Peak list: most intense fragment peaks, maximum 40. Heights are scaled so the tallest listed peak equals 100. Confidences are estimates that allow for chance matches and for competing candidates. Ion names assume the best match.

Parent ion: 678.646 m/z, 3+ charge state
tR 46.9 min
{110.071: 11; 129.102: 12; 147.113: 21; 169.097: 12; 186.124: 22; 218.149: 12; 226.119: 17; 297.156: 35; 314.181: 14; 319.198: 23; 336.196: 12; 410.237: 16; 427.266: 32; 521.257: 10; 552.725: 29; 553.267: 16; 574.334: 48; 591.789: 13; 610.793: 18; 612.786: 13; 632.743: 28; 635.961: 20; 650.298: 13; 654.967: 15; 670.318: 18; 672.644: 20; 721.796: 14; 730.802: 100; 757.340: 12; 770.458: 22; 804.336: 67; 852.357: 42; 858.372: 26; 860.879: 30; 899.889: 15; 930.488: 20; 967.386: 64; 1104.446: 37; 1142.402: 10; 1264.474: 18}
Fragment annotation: 147.113 y1 +K; 218.149 y2 +A; 319.198 y3 +T; 521.257 y5 +SD; 650.298 y6 +E; 852.357 y8 +SD; 967.386 y9 +D; 1104.446 y10 +H; 552.725 y10^2; 1264.474 y11 +C[Carbamidomethyl]; 632.743 y11^2; 730.802 y13^2 +PV; 804.336 y14^2 +F; 860.879 y15^2 +L; 635.961 y16^3 +K[Carbamidomethyl]; 654.967 y17^3 +G; 314.181 b3 +AGK[Carbamidomethyl]; 427.266 b4 +L; 574.334 b5 +F; 336.196 b6^2 +P; 770.458 b7 +V; 930.488 b8 +C[Carbamidomethyl]; 591.789 b10^2 +HD; 757.340 b13^2 +SDE; 858.372 b15^2 +SD; 129.102 y1-H2O; 721.796 y13-H2O^2; 297.156 b3-NH3; 410.237 b4-NH3; 899.889 b16-H2O^2; 672.644 p-H2O^3; 110.071 imm H
Peptide: AGK[Carbamidomethyl]LFPVC[Carbamidomethyl]HDSDESDTAK
Probability correct: 0.40
Other possibilities: [Carbamidomethyl]-AGKLFPVC[Carbamidomethyl]HDSDESDTAK 0.35; another sequence or form 0.25
These differ only in where the modification sits.
Precursor neutral mass: 2032.916 Da

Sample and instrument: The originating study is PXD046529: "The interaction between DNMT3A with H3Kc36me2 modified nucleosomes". The sample was prepared from Homo sapiens. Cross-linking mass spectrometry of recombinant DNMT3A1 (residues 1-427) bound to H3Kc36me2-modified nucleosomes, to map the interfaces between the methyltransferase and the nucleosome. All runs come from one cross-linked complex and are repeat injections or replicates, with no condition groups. Sample details: material: recombinant DNMT3A1 (1-427) in complex with H3Kc36me2 nucleosomes; treatment: EDC/sulfo-NHS cross-linking; extract: gel bands above DNMT3A1 1-427, tryptic digest. Enzyme used for proteolysis: trypsin. Note that the instrument was Orbitrap Fusion Lumos.